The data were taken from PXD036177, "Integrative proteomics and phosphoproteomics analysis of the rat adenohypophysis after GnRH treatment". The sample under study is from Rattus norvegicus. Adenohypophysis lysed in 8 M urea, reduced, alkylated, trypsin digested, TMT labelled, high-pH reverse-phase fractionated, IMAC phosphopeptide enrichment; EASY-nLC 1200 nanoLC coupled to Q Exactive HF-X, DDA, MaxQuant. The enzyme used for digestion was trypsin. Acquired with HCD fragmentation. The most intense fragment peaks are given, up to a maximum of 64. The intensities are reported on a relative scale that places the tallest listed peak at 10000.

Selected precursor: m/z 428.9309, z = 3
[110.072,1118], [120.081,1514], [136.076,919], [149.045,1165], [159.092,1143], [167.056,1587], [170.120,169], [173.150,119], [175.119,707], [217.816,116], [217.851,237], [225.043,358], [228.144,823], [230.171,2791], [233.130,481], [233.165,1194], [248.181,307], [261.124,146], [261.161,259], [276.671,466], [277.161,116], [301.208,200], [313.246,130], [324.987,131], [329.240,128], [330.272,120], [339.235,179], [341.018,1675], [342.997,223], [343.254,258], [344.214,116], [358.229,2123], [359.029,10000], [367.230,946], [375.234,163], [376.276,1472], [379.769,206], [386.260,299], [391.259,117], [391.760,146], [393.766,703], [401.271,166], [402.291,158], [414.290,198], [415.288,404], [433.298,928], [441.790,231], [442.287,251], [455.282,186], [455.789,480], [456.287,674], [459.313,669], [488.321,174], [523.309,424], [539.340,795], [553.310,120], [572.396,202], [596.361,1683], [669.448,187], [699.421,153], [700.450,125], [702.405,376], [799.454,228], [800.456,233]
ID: [TMT6plex]-QPPPLM[Oxidation]K[TMT6plex] (prob. 0.90)
Theoretical neutral mass: 1283.7677 Da
Intensity explained: 20%
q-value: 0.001
Stretches of unproven order: P4-L5
Explained peaks: y1 376.276, y2 523.309, y4²⁺ 367.230, b1 358.229, b2 455.282, y2-CH4SO 459.313, y3-CH4SO 572.396, y4-CH4SO 669.448, intact tag 230.171